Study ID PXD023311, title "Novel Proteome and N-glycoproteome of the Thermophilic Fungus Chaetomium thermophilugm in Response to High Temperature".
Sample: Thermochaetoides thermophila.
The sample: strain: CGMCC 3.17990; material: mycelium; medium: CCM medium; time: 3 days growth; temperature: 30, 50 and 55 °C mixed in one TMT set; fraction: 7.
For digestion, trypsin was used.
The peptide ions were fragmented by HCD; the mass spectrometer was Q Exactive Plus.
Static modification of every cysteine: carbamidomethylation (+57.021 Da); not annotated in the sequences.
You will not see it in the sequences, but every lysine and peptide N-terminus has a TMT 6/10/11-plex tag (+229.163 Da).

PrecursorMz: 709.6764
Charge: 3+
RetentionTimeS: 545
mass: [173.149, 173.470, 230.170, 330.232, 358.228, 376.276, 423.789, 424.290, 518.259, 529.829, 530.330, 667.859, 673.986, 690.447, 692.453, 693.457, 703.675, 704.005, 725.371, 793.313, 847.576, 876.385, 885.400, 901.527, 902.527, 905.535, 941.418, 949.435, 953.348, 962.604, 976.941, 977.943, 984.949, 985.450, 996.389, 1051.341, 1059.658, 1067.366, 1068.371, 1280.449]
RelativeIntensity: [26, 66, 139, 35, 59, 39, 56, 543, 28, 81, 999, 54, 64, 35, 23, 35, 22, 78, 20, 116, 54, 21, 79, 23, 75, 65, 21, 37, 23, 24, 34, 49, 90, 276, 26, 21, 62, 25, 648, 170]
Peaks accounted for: y6^2 530.33, b6 1068.37, y4^2 424.29, b8 1280.45, whole tag 230.17, b4 793.31, y11^2 885.40, p-NH3^3 704.01, y6 1059.66, b1 358.23, y8^2 667.86, y4 847.58, y1 376.28, a1 330.23, b2 518.26, y5 962.60, b5 953.35, p-H2O^3 703.68, b11^2 876.39, b6-NH3 1051.34, y9^2 725.37
Proposed sequence: QCCDCDPDGGKK - secure
PTMs: only the fixed ones; Calculated monoisotopic mass: 2126.0163 Da; Mass error: -4.2 ppm; Protein: Uncharacterized protein (CTHT_0029450, G0S857); Protein positions: 49-60; Protein's organism: Chaetomium thermophilum; Neutral mass: 2126.007 Da; Stretches of unproven order: G9-K11